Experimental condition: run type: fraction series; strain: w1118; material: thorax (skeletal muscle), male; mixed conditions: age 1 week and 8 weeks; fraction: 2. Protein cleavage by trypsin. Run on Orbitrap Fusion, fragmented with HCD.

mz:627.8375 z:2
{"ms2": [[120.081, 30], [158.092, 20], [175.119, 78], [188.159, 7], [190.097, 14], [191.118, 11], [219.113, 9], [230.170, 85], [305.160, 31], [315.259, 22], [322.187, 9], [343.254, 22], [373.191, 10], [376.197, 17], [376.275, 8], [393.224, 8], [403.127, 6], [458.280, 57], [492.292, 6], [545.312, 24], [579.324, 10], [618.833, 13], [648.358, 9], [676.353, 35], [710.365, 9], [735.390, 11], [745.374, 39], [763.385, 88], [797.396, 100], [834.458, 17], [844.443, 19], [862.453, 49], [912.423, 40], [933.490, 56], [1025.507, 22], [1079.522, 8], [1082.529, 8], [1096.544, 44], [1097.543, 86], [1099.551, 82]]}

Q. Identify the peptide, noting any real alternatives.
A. (+229.16)-LDSMSVAFR
Conf.: 0.99
Close rivals: none

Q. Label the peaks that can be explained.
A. 120.081 imm F | 158.092 y1-NH3 | 175.119 y1 | 191.118 AF-CO internal | 219.113 AF internal | 230.170 intact tag | 305.160 y2-NH3 | 315.259 a1 | 322.187 y2 | 343.254 b1 | 376.197 y3-NH3 | 393.224 y3 | 458.280 b2 | 492.292 y4 | 545.312 b3 | 579.324 y5 | 618.833 precursor-H2O^2 | 648.358 a4 | 676.353 b4 | 710.365 y6 | 735.390 a5 | 745.374 b5-H2O | 763.385 b5 | 797.396 y7 | 834.458 a6 | 844.443 b6-H2O | 862.453 b6 | 912.423 y8 | 933.490 b7

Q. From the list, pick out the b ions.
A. b1, b2, b3, b4, b5, b6 and b7.